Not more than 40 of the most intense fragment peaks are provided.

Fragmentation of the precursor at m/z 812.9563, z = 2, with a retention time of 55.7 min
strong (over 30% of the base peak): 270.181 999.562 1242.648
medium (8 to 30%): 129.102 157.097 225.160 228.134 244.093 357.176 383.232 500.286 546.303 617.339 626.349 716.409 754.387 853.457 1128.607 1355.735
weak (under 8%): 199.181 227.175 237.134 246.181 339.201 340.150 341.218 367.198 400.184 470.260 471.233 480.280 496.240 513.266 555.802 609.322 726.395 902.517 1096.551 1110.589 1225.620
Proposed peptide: GVILNEPSVVAYHVK, probability 0.99
PTMs: none | Calculated mass: 1623.8984 Da | Mass error: -0.2 ppm | Explained intensity: 78% | Bonds covered: 9 of 14 | Observed mass: 1623.898 Da
Ion assignments:
ion	m/z
y2	246.181
y4	546.303
y5	617.339
y6	716.409
y8	902.517
y9	999.562
y9 2+	500.286
y10	1128.607
y12	1355.735
b2	157.097
b3	270.181
b6	626.349
y10-H2O	1110.589
y10-H2O 2+	555.802
y11-NH3	1225.620
y13-NH3 2+	726.395
b5-NH3	480.280
b6-NH3	609.322
a2	129.102
int IL-CO	199.181
int IL	227.175
int LN	228.134
int HV	237.134
int NE	244.093
int ILN	341.218
int LNE	357.176
int PSVV	383.232
int ILNE	470.260
int VAYH	471.233

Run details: The sample analysed here came from Paracoccus denitrificans SD1. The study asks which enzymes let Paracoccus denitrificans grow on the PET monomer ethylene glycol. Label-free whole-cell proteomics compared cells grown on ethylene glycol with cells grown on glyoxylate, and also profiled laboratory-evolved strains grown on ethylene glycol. Sample details: material: cells. Protein cleavage by trypsin. Fragment spectra were generated by HCD and measured on Orbitrap Exploris 480.